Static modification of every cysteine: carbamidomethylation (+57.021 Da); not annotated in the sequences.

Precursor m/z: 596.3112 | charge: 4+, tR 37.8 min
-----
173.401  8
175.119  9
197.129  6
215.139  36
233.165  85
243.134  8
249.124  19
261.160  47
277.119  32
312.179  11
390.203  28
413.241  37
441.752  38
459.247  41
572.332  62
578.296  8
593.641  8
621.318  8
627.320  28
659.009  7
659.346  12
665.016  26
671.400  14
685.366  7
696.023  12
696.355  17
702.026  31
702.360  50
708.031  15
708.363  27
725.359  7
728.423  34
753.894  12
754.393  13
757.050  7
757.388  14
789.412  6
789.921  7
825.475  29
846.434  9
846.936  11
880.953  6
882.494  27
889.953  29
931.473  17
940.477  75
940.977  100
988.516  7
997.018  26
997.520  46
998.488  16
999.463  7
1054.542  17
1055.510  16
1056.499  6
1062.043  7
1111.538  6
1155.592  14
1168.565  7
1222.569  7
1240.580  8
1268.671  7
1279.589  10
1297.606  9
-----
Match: IFQ(deam)ITSNAHTLTGDGPGVLFHR (confidence 99%)
Chemical formula: C107H164N30O32
Share of listed intensity explained: 81%
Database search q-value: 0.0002
Taxon: Ferrimicrobium acidiphilum
Peak assignments: 175.119: y1; 312.179: y2; 459.247: y3; 572.332: y4; 671.400: y5; 728.423: y6; 825.475: y7; 413.241: y7^2; 882.494: y8; 441.752: y8^2; 997.520: y9; 1054.542: y10; 1155.592: y11; 578.296: y11^2; 1268.671: y12; 685.366: y13^2; 753.894: y14^2; 789.412: y15^2; 846.434: y16^2; 889.953: y17^2; 593.641: y17^3; 940.477: y18^2; 627.320: y18^3; 997.018: y19^2; 665.016: y19^3; 708.031: y20^3; 757.050: y21^3; 261.160: b2; 390.203: b3; 880.953: y17-H2O^2; 931.473: y18-H2O^2; 233.165: a2; 197.129: internal IT-H2O; 215.139: internal IT; 243.134: internal Q(deam)I; 249.124: internal FQ(deam)-CO; 277.119: internal FQ(deam); 708.363: y20^3 13C; 754.393: y14^2 13C; 757.388: y21^3 13C; 789.921: y15^2 13C; 846.936: y16^2 13C; 940.977: y18^2 13C

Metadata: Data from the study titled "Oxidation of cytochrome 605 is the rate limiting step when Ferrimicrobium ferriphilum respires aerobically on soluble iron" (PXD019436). organism=Ferrimicrobium acidiphilum DSM 19497. The study asks which respiratory proteins let the acidophilic actinobacterium Ferrimicrobium acidiphilum oxidise extracellular ferrous iron, combining in situ absorbance kinetics on intact cells with genomic and proteomic analysis. For the proteome, a single cell pellet was digested and fractionated offline into 12 fractions, each analysed by LC-MS/MS. Sample conditions: run type: fraction series; strain: DSM 19497; material: cells; fraction: basic reverse phase fraction 03. For digestion, trypsin was used. The instrument in this experiment was Orbitrap Fusion; ions were fragmented by HCD.